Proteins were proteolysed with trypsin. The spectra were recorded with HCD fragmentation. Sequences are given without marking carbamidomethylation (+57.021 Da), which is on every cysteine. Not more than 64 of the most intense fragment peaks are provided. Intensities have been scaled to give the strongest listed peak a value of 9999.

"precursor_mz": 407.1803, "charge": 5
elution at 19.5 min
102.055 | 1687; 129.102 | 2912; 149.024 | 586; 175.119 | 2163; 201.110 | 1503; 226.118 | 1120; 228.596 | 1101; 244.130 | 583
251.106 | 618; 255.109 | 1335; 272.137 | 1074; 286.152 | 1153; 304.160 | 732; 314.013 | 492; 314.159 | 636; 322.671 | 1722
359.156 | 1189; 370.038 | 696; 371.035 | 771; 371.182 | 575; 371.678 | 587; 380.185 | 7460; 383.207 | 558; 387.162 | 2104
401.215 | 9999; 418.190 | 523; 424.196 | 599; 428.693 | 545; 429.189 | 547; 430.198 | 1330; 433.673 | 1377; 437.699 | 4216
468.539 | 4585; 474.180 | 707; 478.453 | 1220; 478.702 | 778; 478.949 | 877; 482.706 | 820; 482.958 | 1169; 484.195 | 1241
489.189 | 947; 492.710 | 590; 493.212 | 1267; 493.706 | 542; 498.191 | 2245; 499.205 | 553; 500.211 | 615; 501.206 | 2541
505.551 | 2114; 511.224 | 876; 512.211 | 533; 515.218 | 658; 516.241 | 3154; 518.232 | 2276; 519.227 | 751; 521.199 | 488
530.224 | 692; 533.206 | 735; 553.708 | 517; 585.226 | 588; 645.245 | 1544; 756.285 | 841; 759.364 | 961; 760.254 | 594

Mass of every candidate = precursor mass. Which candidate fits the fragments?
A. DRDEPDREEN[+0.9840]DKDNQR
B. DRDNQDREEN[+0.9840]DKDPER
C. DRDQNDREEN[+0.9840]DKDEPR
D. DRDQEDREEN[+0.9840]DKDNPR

Answer: B
The counts of b and y ions that match are 3 for A, 17 for B, 13 for C and 5 for D.

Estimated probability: 0.90
Other possibilities: DRDNQDREENDKDPER isolated at M+1 - 0.10
Interpreted peaks (top candidate): 175.119 y1, 304.160 y2, 401.215 y3, 201.110 y3^2, 516.241 y4, 322.671 y5^2, 759.364 y6, 380.185 y6^2, 437.699 y7^2, 430.198 y10^3, 468.539 y11^3, 511.224 y12^3, 272.137 b2, 387.162 b3, 501.206 b4, 251.106 b4^2, 515.218 b8^2, 286.152 y2-H2O, 383.207 y3-H2O, 314.159 y5-NH3^2, 371.182 y6-H2O^2, 428.693 y7-H2O^2, 429.189 y7-NH3^2, 493.212 y8-H2O^2, 493.706 y8-NH3^2, 255.109 b2-NH3, 244.130 int(DK), 359.156 int(N[+0.9840]DK), 474.180 int(N[+0.9840]DKD), 530.224 int(DREE), 102.055 imm(E)